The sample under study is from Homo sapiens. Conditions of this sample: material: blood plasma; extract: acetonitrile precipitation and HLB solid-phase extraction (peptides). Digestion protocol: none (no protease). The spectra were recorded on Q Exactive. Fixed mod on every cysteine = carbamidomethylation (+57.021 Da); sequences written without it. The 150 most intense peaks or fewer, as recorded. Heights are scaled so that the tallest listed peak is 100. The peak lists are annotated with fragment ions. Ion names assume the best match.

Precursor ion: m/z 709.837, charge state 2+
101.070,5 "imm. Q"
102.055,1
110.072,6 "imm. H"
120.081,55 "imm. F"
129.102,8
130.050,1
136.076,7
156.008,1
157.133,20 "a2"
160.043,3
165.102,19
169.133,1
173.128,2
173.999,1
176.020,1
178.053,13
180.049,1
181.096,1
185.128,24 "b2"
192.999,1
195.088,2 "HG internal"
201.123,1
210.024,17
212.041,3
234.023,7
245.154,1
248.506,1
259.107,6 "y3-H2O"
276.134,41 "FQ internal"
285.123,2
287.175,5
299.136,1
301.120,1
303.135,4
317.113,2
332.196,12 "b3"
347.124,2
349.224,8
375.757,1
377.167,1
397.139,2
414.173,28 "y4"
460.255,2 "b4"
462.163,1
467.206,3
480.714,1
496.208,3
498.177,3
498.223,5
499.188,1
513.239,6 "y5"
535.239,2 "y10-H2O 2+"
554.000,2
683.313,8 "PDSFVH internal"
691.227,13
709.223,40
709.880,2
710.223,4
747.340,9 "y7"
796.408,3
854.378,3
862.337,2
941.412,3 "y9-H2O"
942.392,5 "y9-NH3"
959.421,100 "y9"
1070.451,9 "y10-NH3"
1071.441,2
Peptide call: ALFQPDSFVHGNS
Confidence: near certain
Alternative assignments: none
Calculated monoisotopic mass: 1417.6626 Da
Intensity explained: 62%
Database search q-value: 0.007
Protein match: Tubulin beta-1 chain (TUBB1, Q9H4B7)
Residues: 83-95
Taxon: Homo sapiens
Residues whose order the peaks leave open: A1-L2, P5-D6, S7-F8, H10-S13